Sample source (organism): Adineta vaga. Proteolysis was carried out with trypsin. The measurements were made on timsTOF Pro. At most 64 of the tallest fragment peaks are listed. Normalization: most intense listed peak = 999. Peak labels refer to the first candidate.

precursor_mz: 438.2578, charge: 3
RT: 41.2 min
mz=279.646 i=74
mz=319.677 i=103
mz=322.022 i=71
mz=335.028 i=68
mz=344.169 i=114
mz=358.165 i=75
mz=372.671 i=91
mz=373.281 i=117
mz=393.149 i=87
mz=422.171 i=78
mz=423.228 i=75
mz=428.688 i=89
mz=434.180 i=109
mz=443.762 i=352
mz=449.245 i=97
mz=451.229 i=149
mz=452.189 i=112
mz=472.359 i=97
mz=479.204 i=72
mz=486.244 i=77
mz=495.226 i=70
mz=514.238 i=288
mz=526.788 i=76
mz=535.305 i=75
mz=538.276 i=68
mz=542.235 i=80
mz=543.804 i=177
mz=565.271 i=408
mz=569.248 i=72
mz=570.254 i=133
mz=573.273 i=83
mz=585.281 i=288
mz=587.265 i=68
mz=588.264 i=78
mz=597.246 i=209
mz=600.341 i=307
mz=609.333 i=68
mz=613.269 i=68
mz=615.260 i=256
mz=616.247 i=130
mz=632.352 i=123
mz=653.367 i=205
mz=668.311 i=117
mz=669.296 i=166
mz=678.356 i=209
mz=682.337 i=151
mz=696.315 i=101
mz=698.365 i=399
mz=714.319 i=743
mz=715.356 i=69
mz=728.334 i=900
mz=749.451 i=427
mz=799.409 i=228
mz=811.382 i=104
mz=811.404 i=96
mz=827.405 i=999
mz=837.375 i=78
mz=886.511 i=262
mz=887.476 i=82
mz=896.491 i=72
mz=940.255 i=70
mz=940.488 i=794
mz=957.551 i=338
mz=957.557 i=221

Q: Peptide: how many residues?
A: 11 amino acid residues.

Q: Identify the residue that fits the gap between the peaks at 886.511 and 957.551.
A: The two peaks differ by 71.040; this matches alanine (A), residue mass 71.037.

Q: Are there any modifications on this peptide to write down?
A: No modification to report.

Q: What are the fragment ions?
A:
373.281 y3+
749.451 y6+
886.511 y7+
443.762 y7++
957.551 y8+
543.804 y9++
600.341 y10++
678.356 b6+
940.488 b8+
451.229 LEAH internal
452.189 EAHN internal
514.238 HNYV internal

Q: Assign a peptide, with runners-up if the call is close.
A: ILEAHNYVIIK
Assignment confidence: 99%

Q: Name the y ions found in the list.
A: y3, y6, y7, y8, y9 and y10.

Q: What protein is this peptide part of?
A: Cystathionine beta-synthase (EDS130_LOCUS18287, A0A814LM04, Adineta ricciae), residues 1534 to 1544; it is shared, with other genes numbering 3.